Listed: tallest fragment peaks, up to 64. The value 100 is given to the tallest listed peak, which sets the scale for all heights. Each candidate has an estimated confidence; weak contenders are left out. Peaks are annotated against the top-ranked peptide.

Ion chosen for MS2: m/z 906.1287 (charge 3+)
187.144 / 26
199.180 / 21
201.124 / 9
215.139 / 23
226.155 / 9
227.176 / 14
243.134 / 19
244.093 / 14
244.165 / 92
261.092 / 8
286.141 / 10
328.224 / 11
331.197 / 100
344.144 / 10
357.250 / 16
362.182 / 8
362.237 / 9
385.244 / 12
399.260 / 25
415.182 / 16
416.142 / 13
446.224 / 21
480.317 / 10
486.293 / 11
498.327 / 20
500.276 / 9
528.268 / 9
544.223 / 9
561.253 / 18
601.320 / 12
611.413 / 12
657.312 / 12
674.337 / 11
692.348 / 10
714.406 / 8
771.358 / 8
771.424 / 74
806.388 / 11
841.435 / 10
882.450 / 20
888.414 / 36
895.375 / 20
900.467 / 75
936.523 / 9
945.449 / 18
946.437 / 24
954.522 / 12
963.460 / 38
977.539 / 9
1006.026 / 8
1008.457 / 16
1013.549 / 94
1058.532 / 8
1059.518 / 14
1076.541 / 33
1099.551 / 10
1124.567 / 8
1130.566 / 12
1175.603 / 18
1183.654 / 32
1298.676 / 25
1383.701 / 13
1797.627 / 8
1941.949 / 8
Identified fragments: {"y_2": 244.165, "y_3": 357.250, "y_4": 486.293, "y_5": 601.320, "y_6": 714.406, "y_7": 771.424, "y_8": 900.467, "y_9": 1013.549, "y_11": 1183.654, "y_12": 1298.676, "b_2": 227.176, "b_9": 963.460, "b_10": 1076.541, "b_11": 1175.603, "y_2-H2O": 226.155, "y_8-H2O": 882.450, "b_9-H2O": 945.449, "b_9-NH3": 946.437, "b_10-H2O": 1058.532, "b_10-NH3": 1059.518, "a_2": 199.180, "int LE-CO": 215.139, "int LE": 243.134, "int NE": 244.093, "int ME": 261.092, "int DGL": 286.141, "int EDGL": 415.182, "int NEDG": 416.142}
Plausible peptides:
  LLNGFMESAIVNEDGLLEGLDELPK	0.99
Modified residues: none
Molecular formula: C120H194N28O41S
Monoisotopic mass: 2715.3677 Da
Error: -1.3 ppm
Cleavages seen: 14 of 24
Taxon: Saccharomyces cerevisiae
Observed mass: 2715.364 Da
Order not shown by the fragments: N3-A9, N12-E13, G15-L16, P24-K25

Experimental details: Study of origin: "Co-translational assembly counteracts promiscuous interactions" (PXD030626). organism=Saccharomyces cerevisiae. Sample details: material: affinity pull-down eluate. Cleavage enzyme: trypsin. Recorded on Orbitrap Fusion Lumos. Charge deconvolution was applied to those fragments whose charge was readable.